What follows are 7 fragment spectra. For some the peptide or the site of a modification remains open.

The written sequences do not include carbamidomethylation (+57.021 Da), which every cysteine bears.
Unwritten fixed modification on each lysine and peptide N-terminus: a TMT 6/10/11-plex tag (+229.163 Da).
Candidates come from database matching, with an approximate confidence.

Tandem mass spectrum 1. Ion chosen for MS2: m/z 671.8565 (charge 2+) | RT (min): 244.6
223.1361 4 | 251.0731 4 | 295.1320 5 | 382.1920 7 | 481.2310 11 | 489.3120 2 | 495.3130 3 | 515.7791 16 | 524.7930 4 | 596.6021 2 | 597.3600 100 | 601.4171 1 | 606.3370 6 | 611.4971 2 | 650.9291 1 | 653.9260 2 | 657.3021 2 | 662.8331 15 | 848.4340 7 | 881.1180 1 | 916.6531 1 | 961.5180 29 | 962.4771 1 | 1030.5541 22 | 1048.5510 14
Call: ELNDFISYL [probable]
Modifications: only the fixed ones; Calculated monoisotopic mass: 1341.7019 Da; Intensity explained: 36%; Backbone bonds with an ion: 3 of 8; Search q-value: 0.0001; Species: Rattus norvegicus; Neutral mass: 1341.698 Da
Fragment ions: y3 382.1920, precursor-H2O++ 662.8331, b5 848.4340, b6 961.5180, b7-H2O 1030.5541, b7 1048.5510

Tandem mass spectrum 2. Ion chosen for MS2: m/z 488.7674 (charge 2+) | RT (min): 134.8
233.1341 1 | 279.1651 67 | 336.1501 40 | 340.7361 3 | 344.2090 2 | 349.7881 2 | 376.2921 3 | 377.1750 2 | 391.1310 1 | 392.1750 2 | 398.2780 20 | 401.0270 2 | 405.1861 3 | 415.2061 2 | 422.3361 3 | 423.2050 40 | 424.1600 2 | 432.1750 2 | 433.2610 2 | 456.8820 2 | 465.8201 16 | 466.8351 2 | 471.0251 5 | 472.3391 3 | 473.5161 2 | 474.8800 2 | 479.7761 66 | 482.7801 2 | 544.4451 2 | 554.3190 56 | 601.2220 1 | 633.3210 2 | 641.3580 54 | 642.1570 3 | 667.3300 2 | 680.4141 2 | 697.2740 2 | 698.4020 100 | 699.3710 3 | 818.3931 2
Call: GGPLSGPY [unlikely]
Neutral mass: 975.520 Da
Fragment ions: y3 336.1501, b2 344.2090, y4-H2O 405.1861, precursor-H2O++ 479.7761, y6 633.3210, b5 641.3580, b6-H2O 680.4141, b6 698.4020

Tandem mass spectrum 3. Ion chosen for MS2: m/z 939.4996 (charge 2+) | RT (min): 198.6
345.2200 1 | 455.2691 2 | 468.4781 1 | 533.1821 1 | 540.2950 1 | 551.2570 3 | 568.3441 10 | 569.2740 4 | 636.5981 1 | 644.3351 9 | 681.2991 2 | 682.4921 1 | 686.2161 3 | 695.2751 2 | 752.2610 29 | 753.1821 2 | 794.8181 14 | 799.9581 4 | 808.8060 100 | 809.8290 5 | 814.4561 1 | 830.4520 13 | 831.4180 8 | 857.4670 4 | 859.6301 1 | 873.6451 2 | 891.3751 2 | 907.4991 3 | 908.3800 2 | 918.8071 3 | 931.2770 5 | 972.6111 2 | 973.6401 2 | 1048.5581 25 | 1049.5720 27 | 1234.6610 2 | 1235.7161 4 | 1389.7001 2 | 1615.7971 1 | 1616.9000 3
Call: DGIEPGHIPGSVNIPF [possible]
Neutral mass: 1876.985 Da
Fragment ions: b4 644.3351, y8 830.4520, b8 1048.5581, b8 M+1 1049.5720, y12 1234.6610

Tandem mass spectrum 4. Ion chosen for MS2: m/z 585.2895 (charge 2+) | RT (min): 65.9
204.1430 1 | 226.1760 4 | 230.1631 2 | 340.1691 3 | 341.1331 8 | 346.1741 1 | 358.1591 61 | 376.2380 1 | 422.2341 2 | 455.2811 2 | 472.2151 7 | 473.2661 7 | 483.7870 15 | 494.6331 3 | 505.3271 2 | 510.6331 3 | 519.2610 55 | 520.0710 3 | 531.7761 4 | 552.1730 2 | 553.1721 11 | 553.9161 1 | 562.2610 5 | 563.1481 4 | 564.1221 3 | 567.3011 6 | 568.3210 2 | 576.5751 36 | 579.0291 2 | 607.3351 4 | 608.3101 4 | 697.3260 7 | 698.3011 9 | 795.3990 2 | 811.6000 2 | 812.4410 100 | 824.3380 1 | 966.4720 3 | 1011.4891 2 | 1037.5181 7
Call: NEPQNPGAN [confident]
Modifications: only the fixed ones; Calculated monoisotopic mass: 1168.5676 Da; Intensity explained: 51%; Backbone bonds with an ion: 5 of 8; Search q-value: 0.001; Species: Rattus norvegicus; Neutral mass: 1168.564 Da
Fragment ions: y4-NH3 341.1331, y4 358.1591, y5 472.2151, b2 473.2661, y7 697.3260, b5-NH3 795.3990, b5 812.4410, b7 966.4720, b8 1037.5181

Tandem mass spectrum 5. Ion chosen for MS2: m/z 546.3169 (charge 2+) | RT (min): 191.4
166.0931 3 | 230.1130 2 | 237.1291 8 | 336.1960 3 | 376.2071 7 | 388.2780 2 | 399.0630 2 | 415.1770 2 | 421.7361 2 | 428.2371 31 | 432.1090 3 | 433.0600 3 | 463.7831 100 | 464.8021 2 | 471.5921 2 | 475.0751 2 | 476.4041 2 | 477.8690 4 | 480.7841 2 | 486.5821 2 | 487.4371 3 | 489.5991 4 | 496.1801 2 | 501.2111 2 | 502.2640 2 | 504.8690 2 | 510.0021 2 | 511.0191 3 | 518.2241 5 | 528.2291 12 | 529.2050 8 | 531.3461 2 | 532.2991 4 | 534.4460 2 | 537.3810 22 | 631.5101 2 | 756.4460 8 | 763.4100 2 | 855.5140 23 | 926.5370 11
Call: LQGEVVAF [likely]
Neutral mass: 1090.619 Da
Fragment ions: y2 237.1291, y3 336.1960, b5 756.4460, b6 855.5140, b7 926.5370

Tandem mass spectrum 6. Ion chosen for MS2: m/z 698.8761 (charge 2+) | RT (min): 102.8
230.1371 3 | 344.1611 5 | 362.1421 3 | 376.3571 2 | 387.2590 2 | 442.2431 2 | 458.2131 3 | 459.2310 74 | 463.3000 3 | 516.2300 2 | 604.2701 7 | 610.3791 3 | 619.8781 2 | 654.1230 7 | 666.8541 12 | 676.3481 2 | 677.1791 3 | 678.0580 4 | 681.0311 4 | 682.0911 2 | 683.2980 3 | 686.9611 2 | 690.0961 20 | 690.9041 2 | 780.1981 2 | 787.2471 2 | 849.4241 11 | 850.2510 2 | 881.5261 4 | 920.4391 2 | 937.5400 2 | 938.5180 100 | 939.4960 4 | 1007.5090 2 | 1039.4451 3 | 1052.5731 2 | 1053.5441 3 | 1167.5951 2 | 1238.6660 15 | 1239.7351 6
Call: NN[Deamidated]GPSSFSK [confident]
Modifications: deamidation on N2; Calculated monoisotopic mass: 1395.7400 Da; Intensity explained: 57%; Backbone bonds with an ion: 5 of 8; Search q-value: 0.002; Species: Rattus norvegicus; Neutral mass: 1395.738 Da
Fragment ions: b2 459.2310, y2 463.3000, y3 610.3791, b5-NH3 683.2980, y6 881.5261, y7 938.5180, y8 1053.5441

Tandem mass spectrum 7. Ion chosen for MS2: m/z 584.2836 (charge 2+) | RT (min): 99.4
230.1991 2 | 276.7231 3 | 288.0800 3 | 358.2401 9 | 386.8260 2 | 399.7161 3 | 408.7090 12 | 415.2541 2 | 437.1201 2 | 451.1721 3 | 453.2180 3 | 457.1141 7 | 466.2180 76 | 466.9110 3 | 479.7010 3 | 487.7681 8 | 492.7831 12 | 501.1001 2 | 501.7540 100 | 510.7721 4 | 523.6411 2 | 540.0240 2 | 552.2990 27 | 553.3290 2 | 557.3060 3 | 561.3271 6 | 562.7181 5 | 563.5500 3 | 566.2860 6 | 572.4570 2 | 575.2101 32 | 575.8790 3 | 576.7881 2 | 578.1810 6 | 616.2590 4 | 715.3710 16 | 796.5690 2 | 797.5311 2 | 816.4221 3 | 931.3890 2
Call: GQHYTDAF [confident]
Modifications: only the fixed ones; Calculated monoisotopic mass: 1166.5559 Da; Intensity explained: 63%; Backbone bonds with an ion: 6 of 7; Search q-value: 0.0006; Neutral mass: 1166.553 Da
Fragment ions: b5-H2O++ 399.7161, b5++ 408.7090, b2 415.2541, b6++ 466.2180, b7++ 501.7540, b3 552.2990, y5 616.2590, b4 715.3710, b5 816.4221

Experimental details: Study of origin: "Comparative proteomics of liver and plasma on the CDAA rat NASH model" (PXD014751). Taxonomy: Rattus norvegicus. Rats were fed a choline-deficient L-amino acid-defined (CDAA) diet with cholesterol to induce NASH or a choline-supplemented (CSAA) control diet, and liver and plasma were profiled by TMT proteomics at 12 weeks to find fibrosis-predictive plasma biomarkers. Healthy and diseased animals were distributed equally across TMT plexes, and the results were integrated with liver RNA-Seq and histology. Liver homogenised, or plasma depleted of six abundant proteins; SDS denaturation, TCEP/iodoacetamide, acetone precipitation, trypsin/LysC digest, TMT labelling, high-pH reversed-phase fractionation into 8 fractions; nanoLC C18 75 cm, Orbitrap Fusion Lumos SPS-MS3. Sample conditions: strain: Han Wistar (RjHan:WI); time: 12 weeks on diet; diet: CDAA and CSAA animals mixed in one TMT plex. The protein sample was treated with trypsin for digestion. Fragmentation was carried out by CID, with Orbitrap Fusion Lumos as the instrument.